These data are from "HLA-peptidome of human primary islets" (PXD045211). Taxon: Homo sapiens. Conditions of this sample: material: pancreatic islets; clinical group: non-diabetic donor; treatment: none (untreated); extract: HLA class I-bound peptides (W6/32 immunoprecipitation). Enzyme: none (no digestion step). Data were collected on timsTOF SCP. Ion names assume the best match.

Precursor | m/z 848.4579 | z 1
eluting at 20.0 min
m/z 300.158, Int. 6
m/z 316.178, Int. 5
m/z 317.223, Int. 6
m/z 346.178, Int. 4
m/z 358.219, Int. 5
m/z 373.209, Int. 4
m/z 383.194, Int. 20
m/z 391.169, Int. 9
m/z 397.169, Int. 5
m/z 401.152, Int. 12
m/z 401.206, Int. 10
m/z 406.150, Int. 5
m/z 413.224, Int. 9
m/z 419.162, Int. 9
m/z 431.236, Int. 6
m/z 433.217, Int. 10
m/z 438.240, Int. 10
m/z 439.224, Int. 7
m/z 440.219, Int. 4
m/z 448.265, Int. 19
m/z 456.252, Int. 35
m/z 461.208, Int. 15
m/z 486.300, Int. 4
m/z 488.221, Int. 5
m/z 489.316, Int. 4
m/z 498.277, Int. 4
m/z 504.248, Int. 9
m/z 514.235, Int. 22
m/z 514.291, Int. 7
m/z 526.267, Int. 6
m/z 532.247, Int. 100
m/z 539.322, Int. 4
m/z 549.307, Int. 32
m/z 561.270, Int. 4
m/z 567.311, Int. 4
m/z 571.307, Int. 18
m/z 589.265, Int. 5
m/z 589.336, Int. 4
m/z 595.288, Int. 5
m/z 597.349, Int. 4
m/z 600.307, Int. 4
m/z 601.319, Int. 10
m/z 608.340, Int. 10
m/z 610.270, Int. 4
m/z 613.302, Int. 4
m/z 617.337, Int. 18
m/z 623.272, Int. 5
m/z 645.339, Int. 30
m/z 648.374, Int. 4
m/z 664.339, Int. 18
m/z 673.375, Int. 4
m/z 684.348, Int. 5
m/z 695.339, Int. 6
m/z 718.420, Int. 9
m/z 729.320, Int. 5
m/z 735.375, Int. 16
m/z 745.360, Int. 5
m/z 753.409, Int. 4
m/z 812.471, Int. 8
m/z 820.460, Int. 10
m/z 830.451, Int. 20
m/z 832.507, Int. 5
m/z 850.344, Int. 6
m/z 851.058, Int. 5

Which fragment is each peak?
317.22: y3 | 448.27: y4 | 549.31: y5 | 664.34: y6 | 735.38: y7 | 300.16: b3 | 401.21: b4 | 532.25: b5 | 645.34: b6 | 431.24: y4-NH3 | 383.19: b4-H2O | 514.24: b5-H2O | 684.35: b7-H2O | 373.21: a4 | 504.25: a5 | 617.34: a6 | 830.45: parent-H2O | 346.18: internal TMI | 419.16: internal ADTM | 461.21: internal DTMI

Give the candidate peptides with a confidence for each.
LADTMIGK
Posterior probability: 99%

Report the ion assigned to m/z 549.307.
m/z: 549.307 | Ion: y5 | Description: the last 5 residues (TMIGK), charge 1+